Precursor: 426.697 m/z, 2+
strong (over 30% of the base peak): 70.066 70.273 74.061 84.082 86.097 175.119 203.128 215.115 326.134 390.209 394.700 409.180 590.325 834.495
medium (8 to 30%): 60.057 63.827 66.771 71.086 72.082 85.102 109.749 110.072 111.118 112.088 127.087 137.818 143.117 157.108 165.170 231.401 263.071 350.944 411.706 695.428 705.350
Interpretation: M(+15.99)DSINTR
Probability: 0.95
Other possibilities: -
Modified residues: oxidation on M1 | Chemical formula: C32H57N11O14S | Calculated monoisotopic mass: 851.3807 Da | Share of listed intensity explained: 34% | Observed mass: 851.379 Da
Identified fragments:
| m/z | ion |
|---|---|
| 74.061 | imm. T |
| 86.097 | imm. L/I |
| 112.088 | imm. R-NH3 |
| 157.108 | y1-H2O |
| 175.119 | y1 |
| 263.071 | b2 |
| 390.209 | y3 |
| 394.700 | parent-CH4SO++ |
| 590.325 | y5 |
| 705.350 | y6 |

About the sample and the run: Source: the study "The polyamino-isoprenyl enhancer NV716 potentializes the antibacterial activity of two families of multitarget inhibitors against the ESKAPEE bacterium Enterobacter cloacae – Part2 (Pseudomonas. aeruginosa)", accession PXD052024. Biological source: Pseudomonas aeruginosa BWHPSA046. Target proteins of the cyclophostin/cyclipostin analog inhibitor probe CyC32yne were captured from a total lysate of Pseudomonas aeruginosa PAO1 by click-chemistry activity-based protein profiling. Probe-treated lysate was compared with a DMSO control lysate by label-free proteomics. Experimental condition: strain: PAO1; material: total cell lysate; extract: streptavidin enrichment of desthiobiotin-clicked proteins. Proteolysis: trypsin. Mass spectrometer used: Q Exactive Plus. Where isotope peaks gave a fragment's charge, it was converted to its singly charged m/z.